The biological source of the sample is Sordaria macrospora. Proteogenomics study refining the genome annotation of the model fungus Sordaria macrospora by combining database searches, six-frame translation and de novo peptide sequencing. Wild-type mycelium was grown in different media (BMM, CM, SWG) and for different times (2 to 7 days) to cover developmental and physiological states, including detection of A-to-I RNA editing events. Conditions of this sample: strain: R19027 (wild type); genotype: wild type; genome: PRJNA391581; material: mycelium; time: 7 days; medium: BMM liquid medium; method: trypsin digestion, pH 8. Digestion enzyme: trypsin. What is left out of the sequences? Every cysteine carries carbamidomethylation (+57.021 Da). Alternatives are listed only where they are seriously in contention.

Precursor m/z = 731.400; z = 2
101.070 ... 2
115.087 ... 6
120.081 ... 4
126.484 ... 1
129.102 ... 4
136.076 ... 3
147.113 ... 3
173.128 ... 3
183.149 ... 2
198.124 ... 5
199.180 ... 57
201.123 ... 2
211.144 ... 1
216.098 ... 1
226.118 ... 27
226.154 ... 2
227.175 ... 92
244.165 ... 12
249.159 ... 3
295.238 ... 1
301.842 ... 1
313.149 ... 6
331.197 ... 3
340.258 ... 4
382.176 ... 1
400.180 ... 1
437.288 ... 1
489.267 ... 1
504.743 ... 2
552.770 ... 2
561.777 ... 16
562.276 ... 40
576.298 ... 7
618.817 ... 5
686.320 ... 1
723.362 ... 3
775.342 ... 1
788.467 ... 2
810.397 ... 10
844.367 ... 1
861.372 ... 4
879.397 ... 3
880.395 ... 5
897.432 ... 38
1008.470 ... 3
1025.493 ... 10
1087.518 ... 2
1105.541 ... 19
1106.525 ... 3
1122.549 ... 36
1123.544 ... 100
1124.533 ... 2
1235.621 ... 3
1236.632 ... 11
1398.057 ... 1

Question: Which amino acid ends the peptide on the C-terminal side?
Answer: Lysine, symbol K.

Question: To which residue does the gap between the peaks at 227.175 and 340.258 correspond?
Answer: With a residue mass of 113.084, leucine or isoleucine (L/I) matches the gap of 113.083.

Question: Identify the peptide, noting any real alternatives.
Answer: LIIPQSSFSSASPK
Confidence: very strong
Other possibilities: -

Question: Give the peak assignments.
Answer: imm Q 101.070; imm F 120.081; y1-H2O 129.102; y1 147.113; internal-IP-CO 183.149; internal-PQ-CO 198.124; a2 199.180; internal-IP 211.144; internal-QS 216.098; internal-PQ 226.118; y2-H2O 226.154; b2 227.175; y2 244.165; internal-PQS 313.149; y3 331.197; b3 340.258; internal-PQSS 400.180; y5 489.267; y11-H2O 2+ 552.770; y11 2+ 561.777; y6 576.298; y7 723.362; y8 810.397; y9-NH3 880.395; y9 897.432; y10-NH3 1008.470; y10 1025.493; y11 1122.549; y12 1235.621

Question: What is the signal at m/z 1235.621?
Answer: The ion y12 gives the peak at m/z 1235.621; it corresponds to the last 12 residues (IPQSSFSSASPK), charge 1+.